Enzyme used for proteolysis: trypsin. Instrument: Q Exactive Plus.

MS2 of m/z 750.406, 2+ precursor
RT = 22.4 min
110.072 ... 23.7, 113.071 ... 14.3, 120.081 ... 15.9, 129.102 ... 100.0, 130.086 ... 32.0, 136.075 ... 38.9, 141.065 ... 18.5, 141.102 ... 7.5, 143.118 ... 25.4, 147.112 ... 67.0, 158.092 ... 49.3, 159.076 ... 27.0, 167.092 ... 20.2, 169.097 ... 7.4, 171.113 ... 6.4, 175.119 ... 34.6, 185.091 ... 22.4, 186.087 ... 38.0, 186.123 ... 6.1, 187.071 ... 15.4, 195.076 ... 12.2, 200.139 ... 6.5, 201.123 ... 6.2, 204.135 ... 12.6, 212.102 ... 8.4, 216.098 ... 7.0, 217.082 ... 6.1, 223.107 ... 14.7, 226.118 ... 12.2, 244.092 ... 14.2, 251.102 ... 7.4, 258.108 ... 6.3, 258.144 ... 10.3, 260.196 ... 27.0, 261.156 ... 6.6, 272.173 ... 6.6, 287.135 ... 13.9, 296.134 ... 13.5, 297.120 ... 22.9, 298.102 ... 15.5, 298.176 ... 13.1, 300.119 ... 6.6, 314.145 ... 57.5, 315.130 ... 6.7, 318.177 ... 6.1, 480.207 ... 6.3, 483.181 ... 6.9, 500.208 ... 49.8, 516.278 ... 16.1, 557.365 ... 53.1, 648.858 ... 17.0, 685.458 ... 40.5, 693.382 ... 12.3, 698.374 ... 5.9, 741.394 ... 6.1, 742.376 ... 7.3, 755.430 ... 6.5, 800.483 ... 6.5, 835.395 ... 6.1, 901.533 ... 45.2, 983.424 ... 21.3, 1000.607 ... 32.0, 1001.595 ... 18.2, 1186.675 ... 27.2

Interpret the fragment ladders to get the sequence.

Neutral precursor mass: 1498.797 Da, from m/z 750.406 at charge 2+.

y-ion series, C-terminus onward, starting at 19.018 (water plus a proton):
y1 147.112: +128.094 = K
y2 260.196: +113.084 = L/I
y(n) 557.365: +297.169 = an unresolved gap
y(n) 685.458: +128.093 = K
y(n) 800.483: +115.025 = D
y(n) 901.533: +101.050 = T
y(n) 1000.607: +99.074 = V
y(n) 1186.675: +186.068 = E(+57.02)
What is left from the last y ion to MH+: 313.13 = an unresolved gap

Start at 1.007 (a proton) and follow the b series from the N-terminus:
b2 186.087: +185.080 = a gap (could be A + N, or G + Q, in either order)
b3 314.145: +128.058 = Q
b4 500.208: +186.063 = E(+57.02)

These steps get as far as [gap 185.080]QE(+57.02)VTDK[gap 297.169]LK, leaving the gaps open. Leu and Ile weigh the same, so both are written L.

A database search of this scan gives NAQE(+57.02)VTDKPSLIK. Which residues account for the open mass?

The gap of 185.080 is NA, calculated 185.080.
The gap of 297.169 is PSL, calculated 297.169.
Whole peptide: calculated 1498.799 Da, measured 1498.797.

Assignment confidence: 90%
Marked peaks: 129.10 -> y1-H2O, 147.11 -> y1, 314.15 -> b3, 557.37 -> y5, 500.21 -> b4, 158.09 -> a2, 901.53 -> y8, 685.46 -> y6, 186.09 -> b2, 130.09 -> y1-NH3, 1000.61 -> y9, 1186.68 -> y10, 260.20 -> y2, 297.12 -> b3-NH3, 185.09 -> PS internal, 648.86 -> y11-H2O²⁺, 287.14 -> QE(+57.02)-CO internal, 296.13 -> b3-H2O, 298.18 -> PSL internal, 693.38 -> y12²⁺, 483.18 -> b4-NH3, 315.13 -> QE(+57.02) internal, 800.48 -> y7, 201.12 -> VT internal, 741.39 -> prec-H2O²⁺, 217.08 -> TD internal